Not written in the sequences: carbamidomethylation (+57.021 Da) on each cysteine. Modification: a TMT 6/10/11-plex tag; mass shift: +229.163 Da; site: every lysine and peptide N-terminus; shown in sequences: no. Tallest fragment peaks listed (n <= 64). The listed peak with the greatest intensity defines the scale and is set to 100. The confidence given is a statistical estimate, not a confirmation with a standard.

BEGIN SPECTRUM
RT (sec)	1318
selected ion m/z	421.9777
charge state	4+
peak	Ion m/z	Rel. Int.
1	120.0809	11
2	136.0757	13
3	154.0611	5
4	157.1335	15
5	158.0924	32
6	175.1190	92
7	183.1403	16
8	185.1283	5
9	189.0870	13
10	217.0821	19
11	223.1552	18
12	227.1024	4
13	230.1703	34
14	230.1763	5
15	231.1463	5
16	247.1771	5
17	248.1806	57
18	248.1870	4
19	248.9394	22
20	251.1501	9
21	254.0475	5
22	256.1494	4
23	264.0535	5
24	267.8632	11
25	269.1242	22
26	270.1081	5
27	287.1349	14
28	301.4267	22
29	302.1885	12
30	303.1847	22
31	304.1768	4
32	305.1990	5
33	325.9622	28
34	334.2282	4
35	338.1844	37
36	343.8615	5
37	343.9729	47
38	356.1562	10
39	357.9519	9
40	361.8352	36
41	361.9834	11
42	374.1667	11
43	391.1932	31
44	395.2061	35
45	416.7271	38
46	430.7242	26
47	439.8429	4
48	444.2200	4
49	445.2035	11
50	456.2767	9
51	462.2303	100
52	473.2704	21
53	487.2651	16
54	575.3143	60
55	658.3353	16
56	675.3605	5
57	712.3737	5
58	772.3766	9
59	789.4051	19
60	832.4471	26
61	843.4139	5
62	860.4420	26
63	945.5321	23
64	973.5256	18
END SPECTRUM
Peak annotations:
m/z 175.1190: y1 +R
m/z 391.1932: y3 +SE
m/z 462.2303: y4 +A
m/z 575.3143: y5 +L
m/z 712.3737: y6 +H
m/z 675.3605: b4
m/z 338.1844: b4++
m/z 789.4051: b5 +N
m/z 395.2061: b5++
m/z 860.4420: b6 +A
m/z 430.7242: b6++
m/z 973.5256: b7 +L
m/z 487.2651: b7++
m/z 158.0924: y1-NH3
m/z 287.1349: y2-NH3
m/z 374.1667: y3-NH3
m/z 444.2200: y4-H2O
m/z 445.2035: y4-NH3
m/z 456.2767: b2-NH3
m/z 658.3353: b4-NH3
m/z 772.3766: b5-NH3
m/z 843.4139: b6-NH3
m/z 832.4471: a6
m/z 945.5321: a7
m/z 157.1335: AL-CO internal
m/z 185.1283: AL internal
m/z 189.0870: SE-CO internal
m/z 217.0821: SE internal
m/z 223.1552: LH-CO internal
m/z 251.1501: LH internal
m/z 230.1703: whole tag
Proposed peptide: SRSDNALHLASER 0.99
Modified residues: only the fixed ones
Elemental formula: C66[13C]4H118N23[15N]O24
Precursor error: -2.3 ppm
Cleavages seen: 8 of 12
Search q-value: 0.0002
Protein match: Prickle-like protein 2 (Prickle2, Q80Y24)
Organism: Mus musculus

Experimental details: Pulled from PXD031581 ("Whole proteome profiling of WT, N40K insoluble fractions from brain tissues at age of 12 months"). The biological material was derived from Mus musculus. Sample details: run type: fraction series; material: hippocampus; time: 12 months of age; extract: RIPA-insoluble fraction (8 M urea, 2% SDS); tmt mix: wild type and N40K transgenic; fraction: 28. Digestion: trypsin. Tandem mass spectra were obtained on Q Exactive HF by means of HCD fragmentation.